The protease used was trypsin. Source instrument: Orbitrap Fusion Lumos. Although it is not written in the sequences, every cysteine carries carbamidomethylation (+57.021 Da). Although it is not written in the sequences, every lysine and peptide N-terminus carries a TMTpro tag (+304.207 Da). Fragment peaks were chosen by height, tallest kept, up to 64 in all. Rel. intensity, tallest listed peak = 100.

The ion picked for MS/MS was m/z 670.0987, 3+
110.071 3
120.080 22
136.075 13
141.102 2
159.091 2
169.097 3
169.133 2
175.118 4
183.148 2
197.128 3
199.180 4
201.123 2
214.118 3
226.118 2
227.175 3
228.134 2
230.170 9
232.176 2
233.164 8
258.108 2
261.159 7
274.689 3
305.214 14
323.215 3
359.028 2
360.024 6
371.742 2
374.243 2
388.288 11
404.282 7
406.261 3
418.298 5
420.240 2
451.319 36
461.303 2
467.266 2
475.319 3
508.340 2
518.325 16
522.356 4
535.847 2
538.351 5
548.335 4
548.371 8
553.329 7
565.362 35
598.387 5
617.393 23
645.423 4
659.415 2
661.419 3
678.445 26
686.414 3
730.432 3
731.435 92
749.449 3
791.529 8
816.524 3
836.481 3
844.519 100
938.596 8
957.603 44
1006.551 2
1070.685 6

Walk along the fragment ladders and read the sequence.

Converting the precursor at m/z 670.0987 (3+) to neutral mass gives 2007.274 Da.

Start at 19.018 (water plus a proton) and follow the y series from the C-terminus:
y1 451.319: +432.301 = K(+304.21)
y2 565.362: +114.043 = N
y3 678.445: +113.083 = L/I
y4 791.529: +113.084 = L/I
y5 938.596: +147.067 = F
From: last y ion; to: whole peptide (MH+); difference: 1069.69 = a gap, left open

The b ladder begins at 1.007 (a proton) and is read from the N-terminus:
b1 404.282: +403.275 = V with the terminal +304.21
b2 518.325: +114.043 = N
b3 617.393: +99.068 = V
b4 731.435: +114.042 = N
b5 844.519: +113.084 = L/I
b6 957.603: +113.084 = L/I
b7 1070.685: +113.082 = L/I

VNVNLLIFLLNK is the matched peptide, and its calculated mass is 2007.274 Da. Caveat: nothing in these steps tells L from I.

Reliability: very high, 99%
Assignments: 120.080 [imm. F], 199.180 [internal LL-CO], 214.118 [internal NV], 227.175 [internal LL], 228.134 [internal NL], 233.164 [internal IF-CO], 261.159 [internal IF], 305.214 [whole tag], 374.243 [internal LIF], 404.282 [b1], 451.319 [y1], 518.325 [b2], 548.335 [y2-NH3], 565.362 [y2], 617.393 [b3], 661.419 [y3-NH3], 678.445 [y3], 731.435 [b4], 791.529 [y4], 816.524 [a5], 844.519 [b5], 938.596 [y5], 957.603 [b6], 1070.685 [b7]